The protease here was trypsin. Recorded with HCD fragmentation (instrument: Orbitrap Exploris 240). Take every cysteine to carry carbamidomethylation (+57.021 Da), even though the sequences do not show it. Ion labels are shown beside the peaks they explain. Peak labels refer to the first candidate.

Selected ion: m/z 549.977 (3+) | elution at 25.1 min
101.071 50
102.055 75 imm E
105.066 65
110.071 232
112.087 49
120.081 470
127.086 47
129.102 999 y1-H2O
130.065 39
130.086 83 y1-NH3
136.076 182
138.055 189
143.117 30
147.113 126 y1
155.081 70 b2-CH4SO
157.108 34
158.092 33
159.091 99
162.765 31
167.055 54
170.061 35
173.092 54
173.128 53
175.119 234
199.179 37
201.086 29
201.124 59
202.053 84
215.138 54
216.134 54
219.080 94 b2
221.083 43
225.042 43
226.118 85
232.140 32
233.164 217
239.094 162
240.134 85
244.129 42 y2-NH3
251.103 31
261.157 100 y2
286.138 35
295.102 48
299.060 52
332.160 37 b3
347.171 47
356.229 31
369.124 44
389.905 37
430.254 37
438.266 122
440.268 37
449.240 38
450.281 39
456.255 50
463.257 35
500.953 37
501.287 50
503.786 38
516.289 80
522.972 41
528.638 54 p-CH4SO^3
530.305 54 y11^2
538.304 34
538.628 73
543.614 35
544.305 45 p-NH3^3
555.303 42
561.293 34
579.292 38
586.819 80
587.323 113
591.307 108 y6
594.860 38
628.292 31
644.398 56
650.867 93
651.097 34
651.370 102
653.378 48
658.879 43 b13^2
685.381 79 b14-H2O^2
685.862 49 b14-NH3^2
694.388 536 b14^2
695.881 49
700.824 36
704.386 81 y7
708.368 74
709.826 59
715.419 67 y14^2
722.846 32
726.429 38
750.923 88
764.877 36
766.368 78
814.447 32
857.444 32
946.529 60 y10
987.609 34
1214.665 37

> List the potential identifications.
- AM[Oxidation]IEKLGGKLTGTANK | 0.95

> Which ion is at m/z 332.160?
The signal at m/z 332.160 is annotated b3: the first 3 residues (AMI), charge 1+.

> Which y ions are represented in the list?
y1, y2, y6, y7, y10, y11 and y14.